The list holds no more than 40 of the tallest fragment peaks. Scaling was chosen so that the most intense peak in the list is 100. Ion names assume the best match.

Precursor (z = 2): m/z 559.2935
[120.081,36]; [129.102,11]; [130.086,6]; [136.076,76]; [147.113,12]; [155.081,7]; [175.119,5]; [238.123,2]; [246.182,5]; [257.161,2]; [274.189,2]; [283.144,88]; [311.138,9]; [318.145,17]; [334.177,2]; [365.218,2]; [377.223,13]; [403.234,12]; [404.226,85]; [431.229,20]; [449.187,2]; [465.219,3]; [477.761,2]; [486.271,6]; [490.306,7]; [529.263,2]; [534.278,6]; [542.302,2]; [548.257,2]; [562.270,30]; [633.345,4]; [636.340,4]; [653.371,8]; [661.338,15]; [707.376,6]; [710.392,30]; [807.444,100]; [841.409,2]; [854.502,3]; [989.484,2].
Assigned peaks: imm. F (120.081); y1-H2O (129.102); y1-NH3 (130.086); imm. Y (136.076); y1 (147.113); internal PG (155.081); y2 (246.182); a2 (283.144); b2 (311.138); internal PGY (318.145); internal GYI (334.177); y3 (377.223); y7^2 (404.226); internal PGYI (431.229); b4 (465.219); y8^2 (477.761); y4 (490.306); internal PGYIM (562.270); y5-NH3 (636.340); y5 (653.371); internal PGYIMV (661.338); y6 (710.392); y7 (807.444)
Possible identities:
  YFPGYIMVK (confidence 0.99)
Mods: none; Theoretical neutral mass: 1116.5678 Da; Precursor mass error: +4.2 ppm; Taxon: Cellulophaga lytica; Precursor neutral mass: 1116.572 Da; Cleavage: one end was not made by the enzyme; Order taken from the database: none

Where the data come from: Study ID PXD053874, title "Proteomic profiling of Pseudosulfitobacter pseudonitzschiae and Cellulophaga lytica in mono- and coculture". The study covers Cellulophaga lytica and Pseudosulfitobacter pseudonitzschiae. The study examines how coculture on agar affects the proteomes of the marine bacteria Pseudosulfitobacter pseudonitzschiae SW and Cellulophaga lytica PlyA2, which interact through microbial hitchhiking. Monocultures of each strain and cocultures were grown on rich marine agar, with four biological replicate plates per condition, and analysed by label-free shotgun proteomics. Sample details: material: cells from agar colonies; medium: RMAR agar (1.2% agar). Enzyme used for proteolysis: trypsin. Instrument used: Orbitrap Exploris 480. Fragmentation used: HCD.